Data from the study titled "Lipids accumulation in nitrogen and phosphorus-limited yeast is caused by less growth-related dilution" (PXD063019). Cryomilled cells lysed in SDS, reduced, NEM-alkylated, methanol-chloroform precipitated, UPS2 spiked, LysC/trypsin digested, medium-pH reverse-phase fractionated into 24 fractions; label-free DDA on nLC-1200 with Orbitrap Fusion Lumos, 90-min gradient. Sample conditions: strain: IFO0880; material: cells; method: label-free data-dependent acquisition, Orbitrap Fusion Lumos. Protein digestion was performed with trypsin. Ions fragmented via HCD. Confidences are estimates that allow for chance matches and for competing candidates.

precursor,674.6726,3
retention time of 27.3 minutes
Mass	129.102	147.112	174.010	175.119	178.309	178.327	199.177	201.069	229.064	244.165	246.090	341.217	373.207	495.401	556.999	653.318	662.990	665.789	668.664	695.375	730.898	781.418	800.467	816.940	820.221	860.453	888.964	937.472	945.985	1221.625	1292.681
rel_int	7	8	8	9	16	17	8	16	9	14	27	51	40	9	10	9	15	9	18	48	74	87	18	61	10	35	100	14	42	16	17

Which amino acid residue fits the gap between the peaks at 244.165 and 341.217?
The match is proline (P): gap 97.052, residue mass 97.053.

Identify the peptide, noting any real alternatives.
  MNGSATASTSSARPPPPAPPK (99%)

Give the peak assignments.
y1-H2O at 129.102 | y1 at 147.112 | b2-NH3 at 229.064 | y2 at 244.165 | b2 at 246.090 | y3 at 341.217 | parent-H2O 3+ at 668.664 | y14 2+ at 695.375 | y15 2+ at 730.898 | y16 2+ at 781.418 | y8 at 800.467 | y17 2+ at 816.940 | y18 2+ at 860.453 | y19 2+ at 888.964 | y20-NH3 2+ at 937.472 | y20 2+ at 945.985